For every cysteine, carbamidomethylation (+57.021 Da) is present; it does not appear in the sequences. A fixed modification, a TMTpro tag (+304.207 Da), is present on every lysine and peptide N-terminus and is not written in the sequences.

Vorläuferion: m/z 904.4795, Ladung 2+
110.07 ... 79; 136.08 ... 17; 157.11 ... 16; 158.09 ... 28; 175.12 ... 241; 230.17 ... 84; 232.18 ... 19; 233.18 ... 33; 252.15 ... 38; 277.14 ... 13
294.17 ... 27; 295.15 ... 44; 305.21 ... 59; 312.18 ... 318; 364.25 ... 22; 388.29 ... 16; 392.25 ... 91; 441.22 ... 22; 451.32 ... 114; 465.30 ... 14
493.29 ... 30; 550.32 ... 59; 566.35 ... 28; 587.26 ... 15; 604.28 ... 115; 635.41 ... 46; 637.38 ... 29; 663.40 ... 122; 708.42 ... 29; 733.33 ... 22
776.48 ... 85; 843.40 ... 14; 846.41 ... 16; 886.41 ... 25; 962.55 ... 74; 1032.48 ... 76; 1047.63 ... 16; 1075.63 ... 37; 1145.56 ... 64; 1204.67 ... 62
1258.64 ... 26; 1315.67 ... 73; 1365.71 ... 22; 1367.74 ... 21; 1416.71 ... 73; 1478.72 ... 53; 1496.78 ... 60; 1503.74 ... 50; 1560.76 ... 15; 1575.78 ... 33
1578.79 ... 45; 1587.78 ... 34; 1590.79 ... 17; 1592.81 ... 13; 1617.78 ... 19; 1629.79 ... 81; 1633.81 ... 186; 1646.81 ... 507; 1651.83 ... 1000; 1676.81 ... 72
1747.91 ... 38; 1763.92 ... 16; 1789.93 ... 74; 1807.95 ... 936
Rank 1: STGLIEGLEYEHR
Match probability: 99%
Also possible: none
Modifications: only the fixed ones
Molecular formula: C73[13C]7H127N19[15N]2O26
Share of listed intensity explained: 53%
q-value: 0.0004
From protein: Titin (TTN, A0A9F5I8Y1)
Species: Python bivittatus
Precursor neutral mass: 1806.944 Da
Order not fixed by the main ion series: E6-G7
Explained peaks:
* 110.07 = immonium H
* 136.08 = immonium Y
* 157.11 = y1-H2O
* 158.09 = y1-NH3
* 175.12 = y1
* 294.17 = y2-H2O
* 295.15 = y2-NH3
* 305.21 = tag ion
* 312.18 = y2
* 364.25 = a1
* 392.25 = b1
* 441.22 = y3
* 465.30 = a2
* 493.29 = b2
* 550.32 = b3
* 587.26 = y4-NH3
* 604.28 = y4
* 635.41 = a4
* 663.40 = b4
* 733.33 = y5
* 776.48 = b5
* 846.41 = y6
* 886.41 = y7-NH3
* 962.55 = b7
* 1032.48 = y8
* 1047.63 = a8
* 1075.63 = b8
* 1145.56 = y9
* 1204.67 = b9
* 1258.64 = y10
* 1315.67 = y11
* 1367.74 = b10
* 1416.71 = y12
* 1496.78 = b11
* 1807.95 = precursor

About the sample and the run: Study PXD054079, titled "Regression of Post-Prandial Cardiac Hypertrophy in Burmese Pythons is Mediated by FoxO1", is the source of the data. Organism: Python bivittatus. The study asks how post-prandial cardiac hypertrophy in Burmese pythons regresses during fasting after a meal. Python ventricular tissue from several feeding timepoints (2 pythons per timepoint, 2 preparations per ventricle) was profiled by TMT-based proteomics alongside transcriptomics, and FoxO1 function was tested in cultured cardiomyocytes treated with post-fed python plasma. Peptides were generated by digestion with trypsin. Acquired on Q Exactive HF-X. Note that fragments of known charge are reported as if singly charged.